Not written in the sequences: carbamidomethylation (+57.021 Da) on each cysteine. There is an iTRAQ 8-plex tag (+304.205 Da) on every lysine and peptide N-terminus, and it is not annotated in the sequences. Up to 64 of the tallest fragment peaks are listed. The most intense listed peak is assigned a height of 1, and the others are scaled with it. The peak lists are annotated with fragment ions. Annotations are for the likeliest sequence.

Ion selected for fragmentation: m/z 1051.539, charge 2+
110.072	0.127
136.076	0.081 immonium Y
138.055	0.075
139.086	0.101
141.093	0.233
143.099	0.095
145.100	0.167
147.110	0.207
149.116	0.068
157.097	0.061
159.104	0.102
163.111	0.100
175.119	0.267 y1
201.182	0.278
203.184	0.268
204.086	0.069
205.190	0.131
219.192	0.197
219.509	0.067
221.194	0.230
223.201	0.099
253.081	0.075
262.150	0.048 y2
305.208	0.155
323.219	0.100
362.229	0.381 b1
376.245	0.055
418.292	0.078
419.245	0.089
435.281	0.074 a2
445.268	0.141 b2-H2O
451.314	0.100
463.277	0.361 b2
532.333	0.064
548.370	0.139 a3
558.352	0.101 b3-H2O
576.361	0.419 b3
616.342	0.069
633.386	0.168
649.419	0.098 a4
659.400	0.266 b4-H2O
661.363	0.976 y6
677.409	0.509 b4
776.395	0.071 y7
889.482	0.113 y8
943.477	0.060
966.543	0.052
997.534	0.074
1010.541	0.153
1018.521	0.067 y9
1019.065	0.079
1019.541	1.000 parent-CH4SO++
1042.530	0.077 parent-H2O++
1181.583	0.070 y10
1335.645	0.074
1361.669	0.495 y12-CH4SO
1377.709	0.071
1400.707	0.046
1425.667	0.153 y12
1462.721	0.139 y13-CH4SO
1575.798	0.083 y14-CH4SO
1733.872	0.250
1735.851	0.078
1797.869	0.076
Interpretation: GTLTPM(ox)YELDGTQLSR, probability 99%
Chemical formula: C83[13C]7H148N23[15N]O31S
Calculated monoisotopic mass: 2101.0668 Da
Matched intensity: 57%
Bond coverage: 11 of 15
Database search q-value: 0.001
Organism: Penaeus vannamei
Measured neutral mass: 2101.063 Da
Order taken from the database: P5-M6, G11-L14

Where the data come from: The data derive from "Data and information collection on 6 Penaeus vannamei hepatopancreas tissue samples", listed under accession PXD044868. The sample was prepared from Penaeus vannamei. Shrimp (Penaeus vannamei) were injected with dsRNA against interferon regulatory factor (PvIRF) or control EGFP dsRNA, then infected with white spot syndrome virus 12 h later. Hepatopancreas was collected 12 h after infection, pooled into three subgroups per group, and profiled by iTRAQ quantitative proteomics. Sample conditions: material: hepatopancreas; treatment: white spot syndrome virus infection; time: 12 h post infection. Digestion: trypsin. MS used: Q Exactive HF.